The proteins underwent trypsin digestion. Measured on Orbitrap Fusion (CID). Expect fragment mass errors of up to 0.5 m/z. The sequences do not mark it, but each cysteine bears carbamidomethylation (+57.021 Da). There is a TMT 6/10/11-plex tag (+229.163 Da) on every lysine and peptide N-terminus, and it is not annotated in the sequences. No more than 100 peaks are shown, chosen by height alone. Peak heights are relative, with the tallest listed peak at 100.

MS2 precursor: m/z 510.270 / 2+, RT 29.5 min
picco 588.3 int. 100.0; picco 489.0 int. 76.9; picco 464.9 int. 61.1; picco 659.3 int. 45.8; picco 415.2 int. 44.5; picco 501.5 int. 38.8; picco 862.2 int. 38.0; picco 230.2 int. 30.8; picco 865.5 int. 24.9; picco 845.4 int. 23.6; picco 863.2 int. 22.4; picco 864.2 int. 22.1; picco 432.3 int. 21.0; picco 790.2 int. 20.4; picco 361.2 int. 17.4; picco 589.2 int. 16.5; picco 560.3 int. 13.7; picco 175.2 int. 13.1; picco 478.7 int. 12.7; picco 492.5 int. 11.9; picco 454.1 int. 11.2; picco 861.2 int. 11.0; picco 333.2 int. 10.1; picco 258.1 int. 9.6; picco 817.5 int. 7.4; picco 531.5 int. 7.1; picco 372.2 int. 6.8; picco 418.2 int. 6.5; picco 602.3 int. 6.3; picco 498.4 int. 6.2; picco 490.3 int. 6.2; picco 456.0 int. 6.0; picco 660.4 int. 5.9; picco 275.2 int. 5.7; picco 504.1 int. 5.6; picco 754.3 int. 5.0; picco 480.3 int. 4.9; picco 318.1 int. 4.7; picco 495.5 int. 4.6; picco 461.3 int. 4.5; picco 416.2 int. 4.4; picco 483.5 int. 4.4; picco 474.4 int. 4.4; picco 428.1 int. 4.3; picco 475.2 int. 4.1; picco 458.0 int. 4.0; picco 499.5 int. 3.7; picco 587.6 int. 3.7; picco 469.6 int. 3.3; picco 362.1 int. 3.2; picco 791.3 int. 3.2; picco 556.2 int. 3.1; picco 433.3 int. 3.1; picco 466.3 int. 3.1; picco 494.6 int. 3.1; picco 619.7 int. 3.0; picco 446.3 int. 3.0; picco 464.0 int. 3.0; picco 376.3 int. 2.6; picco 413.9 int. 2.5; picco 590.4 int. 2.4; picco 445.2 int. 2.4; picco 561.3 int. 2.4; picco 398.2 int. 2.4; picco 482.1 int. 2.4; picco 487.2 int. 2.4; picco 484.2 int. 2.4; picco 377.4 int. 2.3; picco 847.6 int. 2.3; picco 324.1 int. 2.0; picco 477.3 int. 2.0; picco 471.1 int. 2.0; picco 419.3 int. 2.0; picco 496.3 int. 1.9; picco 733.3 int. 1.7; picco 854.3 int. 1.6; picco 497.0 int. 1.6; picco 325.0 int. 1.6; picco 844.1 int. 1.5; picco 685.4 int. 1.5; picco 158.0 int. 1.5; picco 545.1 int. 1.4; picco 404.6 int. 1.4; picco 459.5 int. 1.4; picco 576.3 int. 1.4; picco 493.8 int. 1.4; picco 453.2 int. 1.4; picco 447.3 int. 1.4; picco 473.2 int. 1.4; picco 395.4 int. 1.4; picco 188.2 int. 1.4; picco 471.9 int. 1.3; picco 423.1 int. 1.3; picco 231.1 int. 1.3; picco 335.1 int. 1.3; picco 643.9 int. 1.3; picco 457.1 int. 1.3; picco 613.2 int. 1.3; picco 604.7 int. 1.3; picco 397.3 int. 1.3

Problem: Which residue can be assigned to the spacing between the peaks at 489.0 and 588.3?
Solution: Delta = 99.3; match: valine (V) (residue mass 99.1).

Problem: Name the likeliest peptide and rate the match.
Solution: MGAVPCR - firm, 99%

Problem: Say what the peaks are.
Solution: 175.2 = y1, 318.1 = y2-NH3, 333.2 = a1, 361.2 = b1, 362.1 = b1 M+1, 418.2 = b2, 419.3 = b2 M+1, 432.3 = y3, 433.3 = y3 M+1, 461.3 = a3, 489.0 = b3, 501.5 = prec-H2O^2+, 560.3 = a4, 588.3 = b4, 589.2 = b4 M+1, 602.3 = y5, 659.3 = y6, 660.4 = y6 M+1, 845.4 = b6

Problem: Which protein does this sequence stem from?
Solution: C-Maf-inducing protein (CMIP, Q8IY22), residues 35 to 41.

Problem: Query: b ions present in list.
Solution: b1, b2, b3, b4 and b6.